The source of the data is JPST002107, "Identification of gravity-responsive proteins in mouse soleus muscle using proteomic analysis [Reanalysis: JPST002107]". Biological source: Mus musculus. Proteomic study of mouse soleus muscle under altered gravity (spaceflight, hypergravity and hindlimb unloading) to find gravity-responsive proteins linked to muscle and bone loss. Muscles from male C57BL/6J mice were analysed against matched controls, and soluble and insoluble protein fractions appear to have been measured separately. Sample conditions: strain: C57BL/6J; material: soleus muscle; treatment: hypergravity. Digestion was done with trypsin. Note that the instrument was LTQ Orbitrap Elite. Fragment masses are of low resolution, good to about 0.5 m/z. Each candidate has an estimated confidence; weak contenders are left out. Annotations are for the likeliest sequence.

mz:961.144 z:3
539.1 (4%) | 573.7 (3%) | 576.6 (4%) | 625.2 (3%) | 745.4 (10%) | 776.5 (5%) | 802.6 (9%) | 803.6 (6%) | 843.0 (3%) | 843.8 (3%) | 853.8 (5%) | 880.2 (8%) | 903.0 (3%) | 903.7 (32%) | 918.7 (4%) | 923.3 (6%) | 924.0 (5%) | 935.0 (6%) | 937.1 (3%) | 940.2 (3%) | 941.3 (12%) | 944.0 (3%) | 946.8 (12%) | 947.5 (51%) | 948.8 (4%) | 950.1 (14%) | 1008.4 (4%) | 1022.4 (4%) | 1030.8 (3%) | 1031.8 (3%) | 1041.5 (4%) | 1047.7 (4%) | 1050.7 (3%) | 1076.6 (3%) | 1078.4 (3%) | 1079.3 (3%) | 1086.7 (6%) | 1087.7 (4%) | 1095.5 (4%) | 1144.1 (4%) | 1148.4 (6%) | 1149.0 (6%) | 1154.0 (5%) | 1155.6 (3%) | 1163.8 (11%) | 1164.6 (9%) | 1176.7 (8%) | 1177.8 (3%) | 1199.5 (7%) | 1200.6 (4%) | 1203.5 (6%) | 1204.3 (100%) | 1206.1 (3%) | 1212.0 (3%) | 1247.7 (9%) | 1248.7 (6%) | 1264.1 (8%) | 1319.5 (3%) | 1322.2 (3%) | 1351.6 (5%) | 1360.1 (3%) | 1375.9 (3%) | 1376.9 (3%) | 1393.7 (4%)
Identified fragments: 918.7 = y8, 1047.7 = y9 +E, 1176.7 = y10 +E, 1247.7 = y11 +A, 802.6 = y14++ +DLQ, 1264.1 = y22++, 1050.7 = b9, 1393.7 = b12 +LDD, 1163.8 = y20++ or b10, 1177.8 = y10 isotope, 1248.7 = y11 isotope
Peptide candidates: {"[+43.0058]-ALQEAHQQTLDDLQAEEDKVNTLTK": "80%"}